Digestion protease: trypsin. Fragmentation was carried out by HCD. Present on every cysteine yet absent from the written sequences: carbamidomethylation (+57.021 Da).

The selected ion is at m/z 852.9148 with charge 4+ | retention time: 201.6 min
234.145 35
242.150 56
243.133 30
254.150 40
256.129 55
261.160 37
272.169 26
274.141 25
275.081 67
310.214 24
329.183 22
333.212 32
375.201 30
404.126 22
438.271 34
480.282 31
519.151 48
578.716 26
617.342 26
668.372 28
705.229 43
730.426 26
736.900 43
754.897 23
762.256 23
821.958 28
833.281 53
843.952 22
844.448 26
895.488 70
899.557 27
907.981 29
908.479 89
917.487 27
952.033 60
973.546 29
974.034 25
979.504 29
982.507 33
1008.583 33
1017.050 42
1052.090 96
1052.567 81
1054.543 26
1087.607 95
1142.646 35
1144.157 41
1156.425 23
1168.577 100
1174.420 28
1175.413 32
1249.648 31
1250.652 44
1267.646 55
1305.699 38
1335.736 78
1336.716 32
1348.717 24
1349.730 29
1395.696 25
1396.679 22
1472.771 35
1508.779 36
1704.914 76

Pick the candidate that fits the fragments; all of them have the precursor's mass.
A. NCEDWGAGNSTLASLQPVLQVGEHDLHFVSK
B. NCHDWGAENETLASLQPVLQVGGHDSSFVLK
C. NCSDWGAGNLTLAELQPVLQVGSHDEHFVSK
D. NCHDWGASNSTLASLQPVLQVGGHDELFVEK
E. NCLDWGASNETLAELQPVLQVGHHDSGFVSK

Best fit: A
Totals of matched b and y ions: 20 for A, 2 for B, 5 for C, 3 for D and 4 for E.

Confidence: 0.99
Annotation:
mz,ion
234.145,y2
242.150,int. LQ
275.081,b2
310.214,int. PVL
329.183,int. SLQ
333.212,y3
404.126,b3
438.271,int. LQPV
480.282,y4
519.151,b4
617.342,y5
705.229,b5
730.426,y6
754.897,y13++
762.256,b6
833.281,b7
843.952,y15-H2O++
844.448,y15-NH3++
907.981,y16-H2O++
908.479,y16-NH3++
982.507,y8
1017.050,y18++
1052.567,y19++
1168.577,y10
1174.420,b11-H2O
1175.413,b11-NH3
1249.648,y11-H2O
1250.652,y11-H2O 13C
1267.646,y11
1395.696,y12
1508.779,y13
1704.914,y15